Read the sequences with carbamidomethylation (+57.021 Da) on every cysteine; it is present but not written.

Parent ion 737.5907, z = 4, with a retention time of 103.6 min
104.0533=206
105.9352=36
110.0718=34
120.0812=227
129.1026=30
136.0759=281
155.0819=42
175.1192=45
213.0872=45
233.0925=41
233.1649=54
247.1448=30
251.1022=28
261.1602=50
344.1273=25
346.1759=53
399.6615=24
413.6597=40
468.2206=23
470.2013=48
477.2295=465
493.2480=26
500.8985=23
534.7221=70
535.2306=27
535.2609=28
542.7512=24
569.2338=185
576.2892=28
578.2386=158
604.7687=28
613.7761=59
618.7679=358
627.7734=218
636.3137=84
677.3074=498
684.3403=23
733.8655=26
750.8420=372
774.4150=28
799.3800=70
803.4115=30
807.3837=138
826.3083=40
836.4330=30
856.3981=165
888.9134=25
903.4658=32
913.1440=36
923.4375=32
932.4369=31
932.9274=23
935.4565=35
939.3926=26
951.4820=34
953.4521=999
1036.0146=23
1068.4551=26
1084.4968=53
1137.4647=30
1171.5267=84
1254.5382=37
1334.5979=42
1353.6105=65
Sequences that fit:
1. HSHEGDYLESVVFIYSMPGYTCSIR, high
Formula: C131H191N33O41S2 | Monoisotopic mass: 2946.3317 Da | Precursor error: +0.7 ppm | Matched intensity: 88% | Bond coverage: 16 of 24 | Protein match: Twinfilin-1 (Twf1, Q91YR1) | Protein positions: 243-267 | Organism: Mus musculus
Explained peaks: y1 at 175.12, y4 at 535.26, y5 at 636.31, y6 at 799.38, y7 at 856.40, y8 at 953.45, y8^2 at 477.23, y9 at 1084.50, y9^2 at 542.75, y10 at 1171.53, y11 at 1334.60, b7 at 826.31, b7^2 at 413.66, b8 at 939.39, b8^2 at 470.20, b9^2 at 534.72, b10^2 at 578.24, b11 at 1254.54, b11^2 at 627.77, b12 at 1353.61, b12^2 at 677.31, b13^2 at 750.84, b13^3 at 500.90, b14^2 at 807.38, b15^2 at 888.91, b16^2 at 932.44, y8-18^2 at 468.22, b10-18 at 1137.46, b10-18^2 at 569.23, b11-18^2 at 618.77, b16-18^2 at 923.44, int. PG at 155.08, int. YS-18 at 233.09, int. FI-28 at 233.16, int. VF at 247.14, int. YS at 251.10, int. FI at 261.16, immonium M at 104.05, immonium H at 110.07, immonium F at 120.08, immonium Y at 136.08

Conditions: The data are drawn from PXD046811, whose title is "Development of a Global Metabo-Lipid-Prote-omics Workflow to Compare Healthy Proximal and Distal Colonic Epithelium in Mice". The sample analysed here came from Mus musculus. The sample: genotype: wild type; health: healthy. The digest was prepared with trypsin. Fragmentation was carried out by HCD, with Q Exactive HF-X as the instrument.